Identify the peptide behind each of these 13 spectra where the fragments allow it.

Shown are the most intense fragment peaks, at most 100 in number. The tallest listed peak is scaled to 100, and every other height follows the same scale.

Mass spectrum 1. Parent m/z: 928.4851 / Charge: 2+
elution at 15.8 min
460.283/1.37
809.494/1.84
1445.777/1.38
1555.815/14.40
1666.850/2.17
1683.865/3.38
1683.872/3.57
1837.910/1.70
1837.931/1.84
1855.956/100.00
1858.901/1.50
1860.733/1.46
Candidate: TAQPNDSSFVHLVTALR, fairly high, 90%
Theoretical neutral mass: 1854.9588 Da
Mass error: -1.7 ppm
Cleavages seen: 4 of 16
Order taken from the database: T1-A2, P4-V10, H11-V13, T14-R17
Fragment assignments:
- 460.283: y4
- 809.494: y7
- 1555.815: y14
- 1666.850: y15-NH3
- 1683.872: y15
- 1855.956: precursor

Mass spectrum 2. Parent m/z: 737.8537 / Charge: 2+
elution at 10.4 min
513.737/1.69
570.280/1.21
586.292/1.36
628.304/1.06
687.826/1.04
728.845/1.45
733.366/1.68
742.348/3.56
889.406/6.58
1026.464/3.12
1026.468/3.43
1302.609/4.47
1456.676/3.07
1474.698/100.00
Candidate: TAYLHFNEN(-nh3)VQR, very low, 35%; or TAYLHFNENVQ(-nh3)R, very low, 25%; or TAYLHFN(-nh3)ENVQR, very low, 10%
The peaks do not settle the modification site.
Fragment assignments (first sequence):
- 513.737: y8++
- 570.280: y9++
- 586.292: b5
- 628.304: y5
- 728.845: precursor-H2O++
- 733.366: b6
- 742.348: y6
- 889.406: y7
- 1026.468: y8
- 1302.609: y10
- 1474.698: precursor

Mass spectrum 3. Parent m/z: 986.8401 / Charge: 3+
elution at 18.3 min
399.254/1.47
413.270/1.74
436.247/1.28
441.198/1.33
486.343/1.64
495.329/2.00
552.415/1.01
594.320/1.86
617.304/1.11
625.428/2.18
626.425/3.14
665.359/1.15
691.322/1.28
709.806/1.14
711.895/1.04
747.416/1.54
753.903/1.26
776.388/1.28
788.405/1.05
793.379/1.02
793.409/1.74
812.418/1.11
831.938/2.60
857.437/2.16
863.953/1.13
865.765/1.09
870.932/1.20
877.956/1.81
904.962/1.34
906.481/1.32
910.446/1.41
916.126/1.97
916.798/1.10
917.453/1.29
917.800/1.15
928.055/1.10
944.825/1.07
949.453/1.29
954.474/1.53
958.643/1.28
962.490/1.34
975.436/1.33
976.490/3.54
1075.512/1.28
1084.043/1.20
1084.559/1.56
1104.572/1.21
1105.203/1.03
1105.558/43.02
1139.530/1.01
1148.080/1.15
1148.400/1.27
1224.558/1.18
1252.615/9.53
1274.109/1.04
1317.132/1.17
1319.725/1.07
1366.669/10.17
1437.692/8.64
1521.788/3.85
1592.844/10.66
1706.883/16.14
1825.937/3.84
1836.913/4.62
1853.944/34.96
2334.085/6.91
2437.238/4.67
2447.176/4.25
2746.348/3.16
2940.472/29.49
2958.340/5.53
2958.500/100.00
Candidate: VLLSVLGNHQGAGFANFPSQQAASAFAKQ, medium, 80%
Fragment assignments:
- 413.270: b4
- 617.304: y12++
- 625.428: b6
- 776.388: y8-NH3
- 793.409: y8
- 949.453: y19++
- 1317.132: y26++
- 2334.085: y23
- 2447.176: y24
- 2746.348: y27
- 2958.500: precursor

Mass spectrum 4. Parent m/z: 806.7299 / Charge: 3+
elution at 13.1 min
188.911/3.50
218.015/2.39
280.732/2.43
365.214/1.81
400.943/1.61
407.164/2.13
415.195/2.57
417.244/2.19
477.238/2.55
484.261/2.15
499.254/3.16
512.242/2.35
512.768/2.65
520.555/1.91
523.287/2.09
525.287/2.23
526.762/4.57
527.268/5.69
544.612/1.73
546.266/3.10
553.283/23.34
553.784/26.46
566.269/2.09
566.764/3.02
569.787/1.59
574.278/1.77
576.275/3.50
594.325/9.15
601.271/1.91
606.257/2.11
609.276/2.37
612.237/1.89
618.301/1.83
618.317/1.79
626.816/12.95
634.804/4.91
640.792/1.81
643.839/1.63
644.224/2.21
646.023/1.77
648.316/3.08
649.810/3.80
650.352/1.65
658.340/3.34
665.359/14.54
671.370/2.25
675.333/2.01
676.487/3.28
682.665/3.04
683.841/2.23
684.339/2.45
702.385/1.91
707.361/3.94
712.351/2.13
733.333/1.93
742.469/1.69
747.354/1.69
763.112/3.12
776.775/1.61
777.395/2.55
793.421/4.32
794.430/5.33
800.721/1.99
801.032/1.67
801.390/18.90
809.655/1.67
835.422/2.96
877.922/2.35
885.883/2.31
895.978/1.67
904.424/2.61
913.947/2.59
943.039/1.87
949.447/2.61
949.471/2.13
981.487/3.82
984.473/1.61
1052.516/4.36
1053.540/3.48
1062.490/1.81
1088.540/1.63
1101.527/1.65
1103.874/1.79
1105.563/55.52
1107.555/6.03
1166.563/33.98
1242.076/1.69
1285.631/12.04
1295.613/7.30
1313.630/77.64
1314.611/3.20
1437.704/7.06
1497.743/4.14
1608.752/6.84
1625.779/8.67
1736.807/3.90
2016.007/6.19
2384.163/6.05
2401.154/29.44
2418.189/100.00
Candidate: VLGNHQGAGFANFPSQQAASAFAK, high, 99%
Theoretical neutral mass: 2417.1876 Da
Mass error: -8.2 ppm
Cleavages seen: 12 of 23
Order taken from the database: V1-H5, Q6-A8, G9-F10, P14-S15, S20-A21, F22-K24
Fragment assignments:
- 365.214: y3
- 415.195: int. SQQA
- 512.242: int. PSQQA
- 523.287: y5
- 526.762: b11++
- 527.268: b11++ isotope
- 553.283: y11++
- 553.784: y11++ isotope
- 594.325: y6
- 618.301: y12-NH3++
- 626.816: y12++
- 648.316: b13-H2O++
- 665.359: y7
- 675.333: y13-NH3++
- 683.841: y13++
- 684.339: y13++ isotope
- 777.395: b8
- 793.421: y8
- 800.721: precursor-H2O+++
- 904.424: b18-NH3++
- 949.471: y19++
- 981.487: b10
- 1052.516: b11
- 1088.540: y11-NH3
- 1105.563: y11
- 1166.563: b12
- 1285.631: a13
- 1295.613: b13-H2O
- 1313.630: b13
- 1437.704: y14
- 1497.743: b15
- 1608.752: b16-NH3
- 1625.779: b16
- 1736.807: b17-NH3
- 2418.189: precursor

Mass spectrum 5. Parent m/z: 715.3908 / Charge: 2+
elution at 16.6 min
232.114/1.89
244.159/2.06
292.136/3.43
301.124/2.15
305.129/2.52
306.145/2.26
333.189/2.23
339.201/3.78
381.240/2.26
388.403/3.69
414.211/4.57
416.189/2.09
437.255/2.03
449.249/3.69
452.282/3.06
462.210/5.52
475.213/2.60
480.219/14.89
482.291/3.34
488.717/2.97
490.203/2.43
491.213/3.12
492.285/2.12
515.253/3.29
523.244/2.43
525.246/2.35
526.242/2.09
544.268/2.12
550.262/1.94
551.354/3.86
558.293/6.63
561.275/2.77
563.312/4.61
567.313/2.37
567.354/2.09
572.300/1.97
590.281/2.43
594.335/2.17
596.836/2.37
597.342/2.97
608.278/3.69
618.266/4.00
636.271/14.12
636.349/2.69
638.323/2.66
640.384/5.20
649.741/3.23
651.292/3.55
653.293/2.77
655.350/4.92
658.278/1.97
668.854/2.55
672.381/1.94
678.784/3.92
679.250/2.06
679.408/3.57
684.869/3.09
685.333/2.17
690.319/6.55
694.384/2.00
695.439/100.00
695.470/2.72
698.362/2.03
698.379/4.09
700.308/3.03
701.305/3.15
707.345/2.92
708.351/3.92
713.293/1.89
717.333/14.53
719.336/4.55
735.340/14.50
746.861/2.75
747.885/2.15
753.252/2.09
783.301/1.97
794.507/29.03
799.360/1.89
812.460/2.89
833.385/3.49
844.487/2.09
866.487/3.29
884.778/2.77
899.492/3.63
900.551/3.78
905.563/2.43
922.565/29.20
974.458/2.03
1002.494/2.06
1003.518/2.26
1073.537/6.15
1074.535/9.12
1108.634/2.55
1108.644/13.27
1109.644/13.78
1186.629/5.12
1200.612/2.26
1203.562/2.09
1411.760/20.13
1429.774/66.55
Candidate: YGTWQVPGIALPK, high, 99%
Theoretical neutral mass: 1428.7765 Da
Mass error: -6.6 ppm
Cleavages seen: 6 of 12
Order taken from the database: Y1-T3, P7-I9, L11-K13
Fragment assignments:
- 339.201: int. PGIA
- 414.211: int. WQV
- 416.189: int. TWQ
- 452.282: int. PGIAL
- 490.203: b4-H2O
- 515.253: int. TWQV
- 596.836: y11-NH3++
- 597.342: y11-NH3++ isotope
- 608.278: a5
- 618.266: b5-H2O
- 636.271: b5
- 695.439: y7
- 707.345: a6
- 717.333: b6-H2O
- 735.340: b6
- 794.507: y8
- 922.565: y9
- 1002.494: b9
- 1073.537: b10
- 1108.644: y10
- 1109.644: y10 isotope
- 1429.774: precursor

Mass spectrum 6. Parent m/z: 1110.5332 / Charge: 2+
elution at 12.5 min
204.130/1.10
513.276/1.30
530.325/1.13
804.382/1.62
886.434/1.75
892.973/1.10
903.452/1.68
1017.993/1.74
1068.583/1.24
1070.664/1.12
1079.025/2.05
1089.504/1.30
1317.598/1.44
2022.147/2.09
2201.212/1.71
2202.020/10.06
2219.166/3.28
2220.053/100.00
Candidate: QGPTSVAYVEVN(-nh3)NNSM(ox)LNVGK, very low, 15%; or QGPTSVAYVEVNN(-nh3)NSM(ox)LNVGK, very low, 15%; or QGPTSVAYVEVNNN(-nh3)SM(ox)LNVGK, very low, 10%
The peaks do not settle the modification site.
Fragment assignments (first sequence):
- 204.130: y2
- 530.325: y5
- 804.382: b8
- 886.434: b9-NH3
- 903.452: b9
- 1017.993: y19++
- 1089.504: y10
- 1317.598: y12
- 2220.053: precursor

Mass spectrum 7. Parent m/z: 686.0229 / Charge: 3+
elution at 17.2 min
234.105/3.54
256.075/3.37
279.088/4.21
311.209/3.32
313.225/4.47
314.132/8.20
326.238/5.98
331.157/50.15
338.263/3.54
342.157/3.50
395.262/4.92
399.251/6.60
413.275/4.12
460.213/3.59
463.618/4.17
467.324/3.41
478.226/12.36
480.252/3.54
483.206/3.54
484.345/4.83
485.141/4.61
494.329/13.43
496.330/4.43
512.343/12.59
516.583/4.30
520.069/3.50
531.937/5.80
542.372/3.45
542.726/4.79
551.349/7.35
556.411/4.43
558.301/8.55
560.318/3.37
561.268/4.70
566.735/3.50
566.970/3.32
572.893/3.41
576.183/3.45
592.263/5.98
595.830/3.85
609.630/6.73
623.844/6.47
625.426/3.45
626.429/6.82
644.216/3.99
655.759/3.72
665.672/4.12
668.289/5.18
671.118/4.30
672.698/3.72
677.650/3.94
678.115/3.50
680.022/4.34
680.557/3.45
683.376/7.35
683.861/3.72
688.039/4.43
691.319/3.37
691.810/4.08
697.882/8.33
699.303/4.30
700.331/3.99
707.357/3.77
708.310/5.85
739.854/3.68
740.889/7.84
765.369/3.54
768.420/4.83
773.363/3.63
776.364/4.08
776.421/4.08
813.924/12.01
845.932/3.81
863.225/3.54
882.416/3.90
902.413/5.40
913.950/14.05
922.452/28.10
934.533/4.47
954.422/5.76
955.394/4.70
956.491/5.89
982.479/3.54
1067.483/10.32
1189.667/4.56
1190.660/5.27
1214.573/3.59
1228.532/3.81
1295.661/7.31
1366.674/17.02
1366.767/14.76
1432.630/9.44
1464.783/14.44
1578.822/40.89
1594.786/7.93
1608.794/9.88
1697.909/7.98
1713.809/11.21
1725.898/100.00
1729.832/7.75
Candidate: VLLSVLGNHQGAGFANFPSQ, high, 99%
Theoretical neutral mass: 2055.0538 Da
Mass error: -3.4 ppm
Cleavages seen: 11 of 19
Order taken from the database: V1-L2, G7-A12, F14-A15, S19-Q20
Fragment assignments:
- 234.105: y2
- 314.132: y3-NH3
- 326.238: b3
- 331.157: y3
- 395.262: b4-H2O
- 413.275: b4
- 460.213: y4-H2O
- 478.226: y4
- 484.345: a5
- 494.329: b5-H2O
- 512.343: b5
- 592.263: y5
- 623.844: b13++
- 625.426: b6
- 680.022: precursor-H2O+++
- 913.950: y18-NH3++
- 922.452: y18++
- 1189.667: b12
- 1190.660: b12 isotope
- 1464.783: b15
- 1578.822: b16
- 1697.909: a17
- 1713.809: y17-NH3
- 1725.898: b17

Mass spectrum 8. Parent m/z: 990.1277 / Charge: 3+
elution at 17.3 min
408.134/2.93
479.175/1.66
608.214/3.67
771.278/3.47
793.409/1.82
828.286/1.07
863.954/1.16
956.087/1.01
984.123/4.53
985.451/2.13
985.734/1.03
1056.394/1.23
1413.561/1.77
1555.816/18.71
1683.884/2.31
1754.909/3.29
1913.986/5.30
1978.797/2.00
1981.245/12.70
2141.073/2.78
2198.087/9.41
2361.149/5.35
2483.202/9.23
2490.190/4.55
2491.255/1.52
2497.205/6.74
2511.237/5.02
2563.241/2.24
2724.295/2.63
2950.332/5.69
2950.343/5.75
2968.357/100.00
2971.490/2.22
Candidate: DEYAEYGNNGTAQPNDSSFVHLVTALR, fairly high, 90%
Theoretical neutral mass: 2967.3635 Da
Mass error: -0.7 ppm
Cleavages seen: 10 of 26
Order taken from the database: D1-E2, G10-T11, P14-R27
Fragment assignments:
- 408.134: b3
- 479.175: b4
- 608.214: b5
- 771.278: b6
- 984.123: precursor-H2O+++
- 1056.394: b9
- 1413.561: b13
- 1555.816: y14
- 1683.884: y15
- 1754.909: y16
- 2141.073: y20
- 2198.087: y21
- 2361.149: y22
- 2490.190: y23
- 2724.295: y25
- 2968.357: precursor

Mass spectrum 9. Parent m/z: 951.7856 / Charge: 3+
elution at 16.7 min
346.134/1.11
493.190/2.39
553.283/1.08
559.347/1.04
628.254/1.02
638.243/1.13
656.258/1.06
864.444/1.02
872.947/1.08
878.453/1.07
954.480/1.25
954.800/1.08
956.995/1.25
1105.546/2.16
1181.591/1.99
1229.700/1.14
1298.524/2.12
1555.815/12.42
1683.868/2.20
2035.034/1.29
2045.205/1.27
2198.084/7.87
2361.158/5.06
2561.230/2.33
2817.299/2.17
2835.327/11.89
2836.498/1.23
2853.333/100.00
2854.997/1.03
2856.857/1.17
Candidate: EYAEYGNNGTAQPNDSSFVHLVTALR, fairly high, 90%
Theoretical neutral mass: 2852.3365 Da
Mass error: -0.6 ppm
Cleavages seen: 8 of 25
Order taken from the database: E1-Y2, A3-E4, G6-N8, G9-A11, P13-D15, S16-L21, V22-R26
Fragment assignments:
- 346.134: b3-H2O
- 493.190: b4
- 559.347: y5
- 638.243: b5-H2O
- 656.258: b5
- 956.995: y18++
- 1229.700: y11
- 1298.524: b12
- 1555.815: y14
- 1683.868: y15
- 2198.084: y21
- 2361.158: y22
- 2561.230: y24
- 2853.333: precursor

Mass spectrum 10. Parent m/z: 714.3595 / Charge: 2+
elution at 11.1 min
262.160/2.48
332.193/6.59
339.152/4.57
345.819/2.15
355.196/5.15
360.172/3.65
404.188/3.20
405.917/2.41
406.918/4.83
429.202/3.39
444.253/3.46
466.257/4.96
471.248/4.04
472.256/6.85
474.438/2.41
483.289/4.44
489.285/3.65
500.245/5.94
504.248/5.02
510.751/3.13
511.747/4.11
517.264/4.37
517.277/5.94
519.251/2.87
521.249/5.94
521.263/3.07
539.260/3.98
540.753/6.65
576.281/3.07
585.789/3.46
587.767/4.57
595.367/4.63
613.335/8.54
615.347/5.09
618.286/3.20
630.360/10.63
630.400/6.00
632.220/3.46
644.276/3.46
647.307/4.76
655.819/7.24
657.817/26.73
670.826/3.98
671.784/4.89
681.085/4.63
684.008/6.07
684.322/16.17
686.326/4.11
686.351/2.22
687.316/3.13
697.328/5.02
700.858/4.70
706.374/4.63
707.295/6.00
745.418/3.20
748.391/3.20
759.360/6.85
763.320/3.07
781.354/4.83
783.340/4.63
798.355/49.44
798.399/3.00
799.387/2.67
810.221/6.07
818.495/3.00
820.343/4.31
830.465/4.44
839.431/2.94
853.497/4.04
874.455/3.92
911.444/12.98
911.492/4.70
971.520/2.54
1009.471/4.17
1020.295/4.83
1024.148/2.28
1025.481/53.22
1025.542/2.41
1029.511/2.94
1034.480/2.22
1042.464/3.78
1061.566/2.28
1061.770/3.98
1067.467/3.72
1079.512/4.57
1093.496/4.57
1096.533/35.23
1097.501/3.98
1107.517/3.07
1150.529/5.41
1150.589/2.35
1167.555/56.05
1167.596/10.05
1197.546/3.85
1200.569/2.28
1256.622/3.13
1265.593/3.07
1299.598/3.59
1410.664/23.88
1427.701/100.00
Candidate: IFAANINYDTGTK, high, 99%
Theoretical neutral mass: 1426.7092 Da
Mass error: -3.4 ppm
Cleavages seen: 8 of 12
Order taken from the database: D9-K13
Fragment assignments:
- 332.193: b3
- 404.188: int. FAAN
- 500.245: b5-NH3
- 504.248: y9-H2O++
- 517.277: b5
- 521.263: y5
- 613.335: b6-NH3
- 630.360: b6
- 657.817: y12++
- 684.322: y6
- 798.355: y7
- 911.444: y8
- 1025.481: y9
- 1079.512: y10-NH3
- 1096.533: y10
- 1150.529: y11-NH3
- 1167.555: y11

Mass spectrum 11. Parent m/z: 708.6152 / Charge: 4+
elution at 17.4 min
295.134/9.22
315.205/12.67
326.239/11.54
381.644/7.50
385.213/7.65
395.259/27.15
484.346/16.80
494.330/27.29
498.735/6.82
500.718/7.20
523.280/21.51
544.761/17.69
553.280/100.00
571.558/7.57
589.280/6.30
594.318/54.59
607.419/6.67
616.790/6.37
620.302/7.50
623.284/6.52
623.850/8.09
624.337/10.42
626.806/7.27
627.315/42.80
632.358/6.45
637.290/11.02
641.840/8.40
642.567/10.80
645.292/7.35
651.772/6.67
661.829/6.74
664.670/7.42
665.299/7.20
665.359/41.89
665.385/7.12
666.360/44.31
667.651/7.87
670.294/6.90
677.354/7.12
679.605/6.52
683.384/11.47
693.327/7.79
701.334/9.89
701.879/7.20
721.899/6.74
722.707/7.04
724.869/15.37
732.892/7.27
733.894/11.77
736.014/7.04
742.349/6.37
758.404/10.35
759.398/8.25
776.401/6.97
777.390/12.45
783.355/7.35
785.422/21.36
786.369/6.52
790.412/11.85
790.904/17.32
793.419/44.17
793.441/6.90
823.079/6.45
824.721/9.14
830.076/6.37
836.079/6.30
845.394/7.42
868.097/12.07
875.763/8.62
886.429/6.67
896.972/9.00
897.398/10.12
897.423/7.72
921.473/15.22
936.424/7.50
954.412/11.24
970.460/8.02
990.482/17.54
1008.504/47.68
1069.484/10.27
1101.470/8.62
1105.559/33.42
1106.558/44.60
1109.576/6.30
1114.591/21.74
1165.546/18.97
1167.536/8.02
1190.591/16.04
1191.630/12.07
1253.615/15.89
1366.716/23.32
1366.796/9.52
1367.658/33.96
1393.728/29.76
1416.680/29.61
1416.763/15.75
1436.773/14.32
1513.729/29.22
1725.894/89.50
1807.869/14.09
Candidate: VLLSVLGNHQGAGFAN(deam)FPSQQAASAFAK, medium, 75%; or VLLSVLGN(deam)HQGAGFANFPSQQAASAFAK, very low, 10%
The peaks do not settle the modification site.
Fragment assignments (first sequence):
- 326.239: b3
- 395.259: b4-H2O
- 494.330: b5-H2O
- 523.280: y5
- 553.280: y11++
- 594.318: y6
- 607.419: b6-H2O
- 623.850: b13++
- 665.359: y7
- 732.892: b15++
- 776.401: y8-NH3
- 790.412: b16++
- 793.419: y8
- 836.079: y25+++
- 921.473: y9
- 990.482: y10-H2O
- 1008.504: y10
- 1105.559: y11
- 1106.558: y11 isotope
- 1253.615: y25++
- 1366.716: y27++
- 1367.658: y13

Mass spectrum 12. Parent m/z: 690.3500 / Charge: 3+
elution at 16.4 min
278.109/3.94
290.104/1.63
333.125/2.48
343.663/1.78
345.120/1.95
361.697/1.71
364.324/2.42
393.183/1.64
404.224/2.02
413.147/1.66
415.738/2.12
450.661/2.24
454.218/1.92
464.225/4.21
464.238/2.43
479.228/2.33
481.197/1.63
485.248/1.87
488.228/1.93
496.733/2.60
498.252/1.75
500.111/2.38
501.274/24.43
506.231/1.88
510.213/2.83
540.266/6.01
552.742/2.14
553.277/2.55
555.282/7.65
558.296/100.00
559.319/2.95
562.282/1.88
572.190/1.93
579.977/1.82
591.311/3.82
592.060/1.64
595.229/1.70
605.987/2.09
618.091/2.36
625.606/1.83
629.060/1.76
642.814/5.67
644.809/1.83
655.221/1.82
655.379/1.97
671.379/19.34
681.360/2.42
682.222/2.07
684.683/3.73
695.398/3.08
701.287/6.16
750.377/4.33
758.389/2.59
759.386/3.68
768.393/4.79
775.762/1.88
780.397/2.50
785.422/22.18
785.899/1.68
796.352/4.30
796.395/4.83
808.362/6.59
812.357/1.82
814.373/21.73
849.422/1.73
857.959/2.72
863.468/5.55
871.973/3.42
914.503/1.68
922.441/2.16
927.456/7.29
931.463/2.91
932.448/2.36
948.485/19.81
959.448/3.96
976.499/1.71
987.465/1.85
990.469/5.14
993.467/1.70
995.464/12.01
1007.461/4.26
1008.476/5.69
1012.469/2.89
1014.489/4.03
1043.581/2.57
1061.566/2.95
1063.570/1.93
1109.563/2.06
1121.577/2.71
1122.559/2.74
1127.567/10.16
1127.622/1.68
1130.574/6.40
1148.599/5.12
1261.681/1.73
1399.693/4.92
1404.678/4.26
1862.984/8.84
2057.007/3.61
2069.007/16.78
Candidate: ANM(ox)PDKIISLYNIGPAASR, carrying a sodium ion in place of a proton (+21.982 Da) at an undetermined site, fairly high, 85%
Fragment assignments:
- 278.109: int. YN
- 333.125: b3
- 404.224: y4
- 413.147: b4-NH3
- 501.274: y5
- 558.296: y6
- 642.814: b11++
- 671.379: y7
- 684.683: precursor-NH3+++
- 768.393: y8-NH3
- 785.422: y8
- 808.362: b7
- 931.463: y9-NH3
- 948.485: y9
- 990.469: b9-H2O
- 1008.476: b9
- 1061.566: y10
- 1148.599: y11
- 1261.681: y12

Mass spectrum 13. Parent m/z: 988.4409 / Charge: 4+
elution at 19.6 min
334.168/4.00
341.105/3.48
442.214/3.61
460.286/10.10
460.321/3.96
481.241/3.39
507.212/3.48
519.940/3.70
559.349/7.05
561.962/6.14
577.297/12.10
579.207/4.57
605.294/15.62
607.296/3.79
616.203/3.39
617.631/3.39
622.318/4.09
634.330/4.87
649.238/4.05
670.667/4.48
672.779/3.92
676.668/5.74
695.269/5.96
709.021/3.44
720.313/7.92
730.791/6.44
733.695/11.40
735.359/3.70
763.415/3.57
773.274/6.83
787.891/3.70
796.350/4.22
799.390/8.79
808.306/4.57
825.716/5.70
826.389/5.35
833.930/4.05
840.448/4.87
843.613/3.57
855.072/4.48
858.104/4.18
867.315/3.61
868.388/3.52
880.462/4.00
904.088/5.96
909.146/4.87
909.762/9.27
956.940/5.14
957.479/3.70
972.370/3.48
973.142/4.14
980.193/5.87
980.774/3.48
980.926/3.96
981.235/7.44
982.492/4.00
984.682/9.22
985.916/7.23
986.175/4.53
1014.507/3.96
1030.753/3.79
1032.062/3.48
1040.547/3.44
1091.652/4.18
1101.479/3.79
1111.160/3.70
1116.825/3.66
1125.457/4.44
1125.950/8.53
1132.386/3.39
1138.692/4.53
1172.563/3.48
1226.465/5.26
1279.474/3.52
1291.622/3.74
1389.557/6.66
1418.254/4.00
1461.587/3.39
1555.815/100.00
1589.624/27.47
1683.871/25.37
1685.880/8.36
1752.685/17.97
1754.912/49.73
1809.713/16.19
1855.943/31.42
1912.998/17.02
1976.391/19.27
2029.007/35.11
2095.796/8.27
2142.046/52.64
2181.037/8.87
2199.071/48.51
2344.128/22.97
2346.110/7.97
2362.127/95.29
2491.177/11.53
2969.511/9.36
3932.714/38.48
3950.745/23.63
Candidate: YGLDGVDFDDEYAEYGNN(deam)GTAQPNDSSFVHLVTALR, medium, 80%
Fragment assignments:
- 460.286: y4
- 559.349: y5
- 561.962: y15+++
- 577.297: a6
- 605.294: b6
- 676.668: y19+++
- 720.313: b7
- 733.695: y21+++
- 833.930: y15-NH3++
- 1014.507: y19++
- 1172.563: y22-H2O++
- 1389.557: b12
- 1555.815: y14
- 1589.624: b14
- 1683.871: y15
- 1752.685: b15
- 1754.912: y16
- 1809.713: b16
- 1855.943: y17
- 1912.998: y18
- 2095.796: b19
- 2142.046: y20
- 2199.071: y21
- 2344.128: y22-H2O
- 2362.127: y22
- 2491.177: y23
- 3950.745: precursor

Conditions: Digestion enzyme: trypsin. Recorded with CID fragmentation (instrument: timsTOF Pro).